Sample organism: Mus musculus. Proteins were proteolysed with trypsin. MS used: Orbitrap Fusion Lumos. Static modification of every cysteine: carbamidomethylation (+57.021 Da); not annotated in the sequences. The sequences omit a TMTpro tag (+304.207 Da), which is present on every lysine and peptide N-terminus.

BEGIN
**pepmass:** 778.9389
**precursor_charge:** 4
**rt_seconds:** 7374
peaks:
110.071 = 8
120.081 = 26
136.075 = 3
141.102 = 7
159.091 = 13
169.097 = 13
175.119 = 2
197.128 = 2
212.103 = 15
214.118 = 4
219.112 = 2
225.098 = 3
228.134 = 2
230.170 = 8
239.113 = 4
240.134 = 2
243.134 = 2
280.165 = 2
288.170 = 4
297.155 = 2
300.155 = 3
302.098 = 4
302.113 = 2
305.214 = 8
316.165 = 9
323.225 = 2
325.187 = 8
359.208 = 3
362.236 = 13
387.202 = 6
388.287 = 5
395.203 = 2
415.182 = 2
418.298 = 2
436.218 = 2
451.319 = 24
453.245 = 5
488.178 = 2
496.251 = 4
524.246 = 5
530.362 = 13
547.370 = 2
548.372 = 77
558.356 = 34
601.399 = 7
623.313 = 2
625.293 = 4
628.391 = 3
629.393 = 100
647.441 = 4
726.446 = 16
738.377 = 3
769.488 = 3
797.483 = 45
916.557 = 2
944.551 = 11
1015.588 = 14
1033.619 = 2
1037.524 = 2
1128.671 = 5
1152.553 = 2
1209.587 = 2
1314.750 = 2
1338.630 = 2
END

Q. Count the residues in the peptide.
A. A total of 24 residues.

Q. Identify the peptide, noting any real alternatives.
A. GPVAPAFALWDGELLTHSGLEVPK - confident

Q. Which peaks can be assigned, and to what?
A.
110.071 → immonium H
120.081 → immonium F
141.102 → internal AP-CO
159.091 → immonium W
169.097 → internal AP
197.128 → internal PV
219.112 → internal AF
225.098 → internal HS
239.113 → internal TH
240.134 → internal APA
243.134 → internal EL
300.155 → internal GEL
302.098 → internal DGE
302.113 → internal WD
305.214 → intact tag
316.165 → internal PAF
362.236 → b1
387.202 → internal APAF
395.203 → internal HSGL
415.182 → internal DGEL
451.319 → y1
488.178 → internal WDGE
530.362 → a3
548.372 → y2
558.356 → b3
601.399 → a4
629.393 → b4
647.441 → y3
726.446 → b5
769.488 → a6
797.483 → b6
916.557 → a7
944.551 → b7
1015.588 → b8
1033.619 → y7
1128.671 → b9
1314.750 → b10

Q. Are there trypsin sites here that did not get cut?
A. No site was missed.

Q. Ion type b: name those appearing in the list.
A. b1, b3, b4, b5, b6, b7, b8, b9 and b10.